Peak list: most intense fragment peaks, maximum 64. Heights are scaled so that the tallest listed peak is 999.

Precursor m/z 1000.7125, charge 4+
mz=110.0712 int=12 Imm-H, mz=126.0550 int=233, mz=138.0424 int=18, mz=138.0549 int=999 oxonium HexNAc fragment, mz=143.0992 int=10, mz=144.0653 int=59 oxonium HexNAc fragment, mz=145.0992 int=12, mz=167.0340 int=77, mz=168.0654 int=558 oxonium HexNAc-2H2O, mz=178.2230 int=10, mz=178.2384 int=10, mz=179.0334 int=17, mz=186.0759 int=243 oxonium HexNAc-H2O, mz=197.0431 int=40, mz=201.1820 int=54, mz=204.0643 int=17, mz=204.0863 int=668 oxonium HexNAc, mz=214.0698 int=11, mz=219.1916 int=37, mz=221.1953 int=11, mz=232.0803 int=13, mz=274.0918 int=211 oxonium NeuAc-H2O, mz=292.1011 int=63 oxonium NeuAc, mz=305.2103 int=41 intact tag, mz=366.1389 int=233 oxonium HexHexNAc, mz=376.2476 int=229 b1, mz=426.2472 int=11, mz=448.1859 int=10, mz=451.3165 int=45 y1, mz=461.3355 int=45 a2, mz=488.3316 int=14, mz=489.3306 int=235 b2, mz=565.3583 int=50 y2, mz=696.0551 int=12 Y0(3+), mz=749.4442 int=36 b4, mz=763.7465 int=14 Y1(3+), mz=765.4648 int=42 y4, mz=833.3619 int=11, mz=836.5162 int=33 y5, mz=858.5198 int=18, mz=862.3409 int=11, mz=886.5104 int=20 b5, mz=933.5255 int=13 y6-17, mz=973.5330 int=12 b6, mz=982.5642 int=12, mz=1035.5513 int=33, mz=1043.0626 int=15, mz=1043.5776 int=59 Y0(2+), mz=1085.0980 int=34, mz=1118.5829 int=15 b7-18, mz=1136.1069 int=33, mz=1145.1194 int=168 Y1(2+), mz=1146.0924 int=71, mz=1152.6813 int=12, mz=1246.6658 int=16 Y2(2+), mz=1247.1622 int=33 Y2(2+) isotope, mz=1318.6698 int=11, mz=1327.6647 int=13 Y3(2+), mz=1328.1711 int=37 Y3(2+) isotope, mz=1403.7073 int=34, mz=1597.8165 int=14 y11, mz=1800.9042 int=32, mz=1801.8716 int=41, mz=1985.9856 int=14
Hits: {"(itraq8)-AIPYHSYN(HexNAc4Hex5NeuAc1)ASINK(itraq8)": "strong"}
Modifications: an iTRAQ 8-plex tag on the N-terminus, an N-glycan of composition HexNAc4Hex5NeuAc1 on N8 and an iTRAQ 8-plex tag on K13; Molecular formula: C154[13C]14H267N29[15N]2O79; Precursor mass error: -0.7 ppm; Explained intensity: 81%; Protein: Coagulation factor IX (F9, P00741); Species: Bos taurus; Stretches of unproven order: P3-Y4, Y7-N8, S10-I11

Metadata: The sample was sourced from Bos taurus. Experimental condition: material: serum; extract: abundant protein depletion (ProteoMiner), tryptic peptides. Proteins were subjected to digestion with trypsin. The mass spectrometer used was LTQ Orbitrap, with HCD as the fragmentation method.